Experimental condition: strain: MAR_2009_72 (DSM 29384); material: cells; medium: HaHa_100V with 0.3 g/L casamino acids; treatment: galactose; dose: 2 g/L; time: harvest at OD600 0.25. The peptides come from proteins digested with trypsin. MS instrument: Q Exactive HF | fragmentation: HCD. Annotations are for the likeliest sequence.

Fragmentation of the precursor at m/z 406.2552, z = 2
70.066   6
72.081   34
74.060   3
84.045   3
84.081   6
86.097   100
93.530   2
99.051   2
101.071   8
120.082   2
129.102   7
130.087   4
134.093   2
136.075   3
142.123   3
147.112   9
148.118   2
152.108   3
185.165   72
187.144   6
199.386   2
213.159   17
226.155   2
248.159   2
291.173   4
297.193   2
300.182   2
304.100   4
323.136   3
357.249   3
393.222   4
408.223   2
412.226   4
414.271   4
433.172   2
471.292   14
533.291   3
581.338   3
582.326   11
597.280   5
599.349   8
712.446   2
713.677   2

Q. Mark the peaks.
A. 147.112 -> y1+; 357.249 -> y3+; 414.271 -> y4+; 471.292 -> y5+; 599.349 -> y6+; 300.182 -> y6++; 213.159 -> b2+; 129.102 -> y1-H2O+; 130.087 -> y1-NH3+; 582.326 -> y6-NH3+; 185.165 -> a2+; 70.066 -> P immonium; 72.081 -> V immonium; 84.045 -> Q-NH3 immonium; 84.081 -> K-NH3 immonium; 86.097 -> L/I immonium; 101.071 -> Q immonium

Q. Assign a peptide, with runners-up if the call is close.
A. VIQGGPLK (almost certain)

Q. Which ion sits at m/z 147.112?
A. Ion y1+ is the peak at m/z 147.112: the last residue (K), charge 1+.

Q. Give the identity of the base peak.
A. The ion L/I immonium gives the peak at m/z 86.097; it corresponds to the immonium ion of leucine or isoleucine.

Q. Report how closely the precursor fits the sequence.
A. Taking 406.2554 as the calculated m/z, the error equals -0.6 ppm.

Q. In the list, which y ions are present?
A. y1, y3, y4, y5 and y6.